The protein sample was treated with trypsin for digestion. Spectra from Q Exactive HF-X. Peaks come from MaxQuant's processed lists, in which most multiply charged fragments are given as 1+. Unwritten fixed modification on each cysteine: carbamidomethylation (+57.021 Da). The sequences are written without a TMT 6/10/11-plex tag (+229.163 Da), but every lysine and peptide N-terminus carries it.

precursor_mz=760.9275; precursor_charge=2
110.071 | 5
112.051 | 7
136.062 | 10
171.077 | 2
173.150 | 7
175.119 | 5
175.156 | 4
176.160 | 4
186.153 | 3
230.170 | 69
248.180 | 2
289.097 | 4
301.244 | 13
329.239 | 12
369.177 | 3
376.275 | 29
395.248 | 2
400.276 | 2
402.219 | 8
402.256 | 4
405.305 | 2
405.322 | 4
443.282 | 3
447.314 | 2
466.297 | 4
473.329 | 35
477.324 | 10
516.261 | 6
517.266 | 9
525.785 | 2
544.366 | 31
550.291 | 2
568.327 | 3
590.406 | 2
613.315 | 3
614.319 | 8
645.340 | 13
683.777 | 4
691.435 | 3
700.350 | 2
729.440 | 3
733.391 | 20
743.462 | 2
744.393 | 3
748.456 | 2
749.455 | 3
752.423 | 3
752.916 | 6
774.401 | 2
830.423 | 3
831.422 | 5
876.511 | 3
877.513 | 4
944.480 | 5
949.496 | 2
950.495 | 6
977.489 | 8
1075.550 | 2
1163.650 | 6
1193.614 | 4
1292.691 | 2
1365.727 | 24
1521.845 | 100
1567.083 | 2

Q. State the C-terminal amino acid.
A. Lysine, i.e. K.

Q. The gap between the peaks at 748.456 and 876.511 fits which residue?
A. Peak-to-peak difference 128.055; matches glutamine (Q), residue mass 128.059.

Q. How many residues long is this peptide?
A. Length: 10 residues.

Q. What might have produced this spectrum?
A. VNSDQGFPAK
Match confidence: 99%
Lower-ranked matches: none found

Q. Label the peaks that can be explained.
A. 230.170: tag ion, 301.244: a1+, 329.239: b1+, 376.275: y1+, 443.282: b2+, 447.314: y2+, 544.366: y3+, 645.340: b4+, 691.435: y4+, 748.456: y5+, 830.423: b6+, 876.511: y6+, 949.496: a7+, 977.489: b7+